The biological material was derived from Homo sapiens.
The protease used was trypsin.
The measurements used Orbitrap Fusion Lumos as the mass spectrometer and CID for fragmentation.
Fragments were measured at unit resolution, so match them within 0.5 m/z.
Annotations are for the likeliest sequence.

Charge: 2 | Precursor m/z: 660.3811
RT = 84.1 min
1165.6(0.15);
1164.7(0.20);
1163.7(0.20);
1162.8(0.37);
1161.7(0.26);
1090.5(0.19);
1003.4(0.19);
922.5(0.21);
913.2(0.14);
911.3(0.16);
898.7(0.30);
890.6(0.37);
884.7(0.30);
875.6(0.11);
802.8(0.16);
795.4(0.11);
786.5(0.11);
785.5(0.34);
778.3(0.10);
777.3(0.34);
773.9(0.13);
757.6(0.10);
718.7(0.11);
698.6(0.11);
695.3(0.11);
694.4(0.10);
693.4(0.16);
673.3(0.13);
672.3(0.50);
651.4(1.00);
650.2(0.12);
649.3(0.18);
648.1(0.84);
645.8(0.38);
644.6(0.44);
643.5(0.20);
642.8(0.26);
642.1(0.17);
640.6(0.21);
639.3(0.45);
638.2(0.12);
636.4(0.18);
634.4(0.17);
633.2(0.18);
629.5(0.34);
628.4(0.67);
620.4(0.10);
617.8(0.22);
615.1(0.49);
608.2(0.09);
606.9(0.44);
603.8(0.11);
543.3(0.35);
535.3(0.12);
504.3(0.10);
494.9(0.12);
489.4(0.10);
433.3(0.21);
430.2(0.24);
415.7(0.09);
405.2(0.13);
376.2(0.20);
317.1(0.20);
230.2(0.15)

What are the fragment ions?
535.3	y4
648.1	y5 +I
777.3	y6 +E
890.6	y7 +I
1003.4	y8 +L
317.1	b1 +(tmt)-S
430.2	b2 +L
543.3	b3 +I
672.3	b4 +E
785.5	b5 +I
898.7	b6 +I
405.2	y3-NH3
651.4	precursor-H2O^2
673.3	b4 13C
778.3	y6 13C
786.5	b5 13C

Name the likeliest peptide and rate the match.
(tmt)-SLIEIIC(cam)SR (0.99)